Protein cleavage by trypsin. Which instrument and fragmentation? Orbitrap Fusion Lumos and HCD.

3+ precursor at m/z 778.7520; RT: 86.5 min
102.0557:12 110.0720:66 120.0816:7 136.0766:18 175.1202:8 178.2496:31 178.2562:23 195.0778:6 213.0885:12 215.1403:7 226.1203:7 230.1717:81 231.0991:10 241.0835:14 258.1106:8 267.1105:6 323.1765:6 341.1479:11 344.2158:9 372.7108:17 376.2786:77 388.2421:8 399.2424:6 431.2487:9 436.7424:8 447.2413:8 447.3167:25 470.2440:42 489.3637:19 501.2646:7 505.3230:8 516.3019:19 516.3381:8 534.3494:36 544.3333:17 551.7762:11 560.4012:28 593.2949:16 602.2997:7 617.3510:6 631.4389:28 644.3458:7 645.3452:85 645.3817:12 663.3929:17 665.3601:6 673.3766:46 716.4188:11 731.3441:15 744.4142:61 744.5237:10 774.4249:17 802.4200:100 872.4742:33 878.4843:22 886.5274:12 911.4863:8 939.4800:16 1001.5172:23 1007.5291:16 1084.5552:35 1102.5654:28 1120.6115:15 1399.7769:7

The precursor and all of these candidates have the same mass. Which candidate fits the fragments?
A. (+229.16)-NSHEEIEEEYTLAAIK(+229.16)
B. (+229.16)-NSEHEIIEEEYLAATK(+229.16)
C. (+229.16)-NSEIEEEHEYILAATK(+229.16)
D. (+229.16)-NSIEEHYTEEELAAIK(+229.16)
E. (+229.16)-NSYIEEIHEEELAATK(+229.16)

Answer: D ((+229.16)-NSIEEHYTEEELAAIK(+229.16)). In terms of matched b and y ions, the counts are 9 for A, 5 for B, 5 for C, 15 for D and 3 for E.

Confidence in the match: 0.99
Peaks accounted for: [(102.0557, "imm E"), (110.0720, "imm H"), (136.0766, "imm Y"), (213.0885, "internal-TE-H2O"), (230.1717, "tag ion"), (231.0991, "internal-TE"), (267.1105, "internal-EH"), (344.2158, "b1"), (376.2786, "y1"), (431.2487, "b2"), (470.2440, "b6++"), (489.3637, "y2"), (516.3381, "a3"), (544.3333, "b3"), (551.7762, "b7++"), (560.4012, "y3"), (593.2949, "b8-H2O++"), (602.2997, "b8++"), (631.4389, "y4"), (645.3817, "a4"), (673.3766, "b4"), (731.3441, "b10++"), (744.5237, "y5"), (774.4249, "a5"), (802.4200, "b5"), (911.4863, "a6"), (939.4800, "b6")]